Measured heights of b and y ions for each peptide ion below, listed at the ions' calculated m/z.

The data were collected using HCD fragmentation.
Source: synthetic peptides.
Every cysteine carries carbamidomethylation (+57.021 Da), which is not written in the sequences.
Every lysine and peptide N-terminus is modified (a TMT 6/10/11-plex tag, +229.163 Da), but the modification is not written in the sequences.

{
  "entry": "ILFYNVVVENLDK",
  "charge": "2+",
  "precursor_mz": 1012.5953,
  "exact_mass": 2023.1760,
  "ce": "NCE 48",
  "mzs": [343.254, 376.276, 456.338, 491.303, 603.407, 604.387, 718.430, 766.470, 847.472, 880.513, 946.541, 979.581, 1045.609, 1078.650],
  "intensities": [100, 45, 70, 9, 38, 5, 6, 15, 4, 28, 3, 8, 2, 3],
  "annotation": ["b1", "y1", "b2", "y2", "b3", "y3", "y4", "b4", "y5", "b5", "y6", "b6", "y7", "b7"]
}

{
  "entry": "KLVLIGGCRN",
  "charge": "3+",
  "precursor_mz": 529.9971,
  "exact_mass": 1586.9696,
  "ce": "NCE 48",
  "mzs": [133.061, 289.162, 294.218, 350.760, 400.294, 449.193, 456.836, 513.378, 541.889, 563.235, 570.399, 587.428, 676.320, 700.512, 789.404, 799.581, 888.472, 1001.556],
  "intensities": [11, 5, 85, 86, 100, 17, 60, 14, 11, 13, 9, 19, 11, 6, 7, 5, 6, 3],
  "annotation": ["y1", "y2", "b1²⁺", "b2²⁺", "b3²⁺", "y3", "b4²⁺", "b5²⁺", "b6²⁺", "y5", "b7²⁺", "b1", "y6", "b2", "y7", "b3", "y8", "y9"]
}

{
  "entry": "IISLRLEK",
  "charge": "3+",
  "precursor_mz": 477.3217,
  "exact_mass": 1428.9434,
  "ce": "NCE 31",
  "mzs": [253.163, 309.705, 343.254, 376.276, 387.755, 406.781, 444.297, 456.338, 463.323, 487.813, 505.318, 527.845, 543.370, 544.355, 618.402, 656.454],
  "intensities": [16, 11, 32, 74, 6, 83, 7, 38, 16, 11, 92, 43, 66, 79, 100, 24],
  "annotation": ["y2²⁺", "y3²⁺", "b1", "y1", "y4²⁺", "b5²⁺", "y5²⁺", "b2", "b6²⁺", "y6²⁺", "y2", "b7²⁺", "b3", "y7²⁺", "y3", "b4"]
}

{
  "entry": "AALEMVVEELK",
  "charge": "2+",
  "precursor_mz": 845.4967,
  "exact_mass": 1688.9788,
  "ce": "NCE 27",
  "mzs": [301.207, 372.244, 376.276, 485.328, 489.360, 614.371, 618.402, 745.412, 747.445, 844.480, 943.548, 945.582, 1072.591, 1076.622, 1201.634, 1205.665, 1314.718, 1318.749, 1389.786],
  "intensities": [55, 64, 92, 71, 58, 84, 47, 60, 65, 100, 42, 37, 27, 37, 26, 26, 14, 16, 18],
  "annotation": ["b1", "b2", "y1", "b3", "y2", "b4", "y3", "b5", "y4", "b6", "b7", "y6", "b8", "y7", "b9", "y8", "b10", "y9", "y10"]
}